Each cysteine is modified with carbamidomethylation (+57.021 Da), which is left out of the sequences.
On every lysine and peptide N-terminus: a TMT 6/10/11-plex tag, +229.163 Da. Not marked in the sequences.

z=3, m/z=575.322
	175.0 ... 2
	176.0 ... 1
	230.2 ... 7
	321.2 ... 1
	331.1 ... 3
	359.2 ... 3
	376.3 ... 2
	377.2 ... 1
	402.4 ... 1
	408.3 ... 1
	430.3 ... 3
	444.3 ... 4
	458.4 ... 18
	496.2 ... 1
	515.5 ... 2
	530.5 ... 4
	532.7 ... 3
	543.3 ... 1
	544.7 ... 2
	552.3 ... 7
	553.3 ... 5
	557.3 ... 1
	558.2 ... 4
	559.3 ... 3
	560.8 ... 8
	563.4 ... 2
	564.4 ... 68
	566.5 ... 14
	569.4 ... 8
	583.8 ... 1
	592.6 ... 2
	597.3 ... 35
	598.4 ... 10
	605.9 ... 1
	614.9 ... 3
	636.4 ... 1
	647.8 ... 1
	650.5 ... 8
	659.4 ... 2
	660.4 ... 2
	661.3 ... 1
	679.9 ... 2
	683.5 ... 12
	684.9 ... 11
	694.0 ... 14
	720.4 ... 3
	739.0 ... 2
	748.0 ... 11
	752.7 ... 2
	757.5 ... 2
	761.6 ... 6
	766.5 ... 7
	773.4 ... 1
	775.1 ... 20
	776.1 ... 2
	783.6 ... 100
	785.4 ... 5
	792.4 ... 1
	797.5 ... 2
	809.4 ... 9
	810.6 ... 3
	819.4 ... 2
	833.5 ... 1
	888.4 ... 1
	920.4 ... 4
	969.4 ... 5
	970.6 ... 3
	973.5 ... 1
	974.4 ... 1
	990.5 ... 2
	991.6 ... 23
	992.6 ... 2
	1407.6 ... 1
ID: EAQKPDTASYR (very high)
PTMs: only the fixed ones | Molecular formula: C69[13C]8H124N18[15N]2O24 | Theoretical neutral mass: 1722.9306 Da | Intensity explained: 48% | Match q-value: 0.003
Marked peaks: b6^2 564.4, y5 597.3, b10^2 775.1, b4^2 458.4, b9^2 694.0, y10^2 683.5, b9-H2O^2 684.9, y5+i 598.4, y7 809.4, b8^2 650.5, precursor-H2O^3 569.4, b10-H2O^2 766.5, b3 558.2, a3 530.5, b7^2 614.9, b1 359.2, y7+i 810.6, b2 430.3, a1 331.1

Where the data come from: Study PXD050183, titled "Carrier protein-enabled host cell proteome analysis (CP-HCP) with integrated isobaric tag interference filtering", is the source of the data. The sample material stems from Escherichia coli. Conditions of this sample: strain: DH5-alpha; material: cell lysate digest; medium: LB broth. The protease used was trypsin. MS2 spectra: CID, acquired on Orbitrap Fusion. Low-resolution MS/MS; allow 0.5 m/z on fragment masses.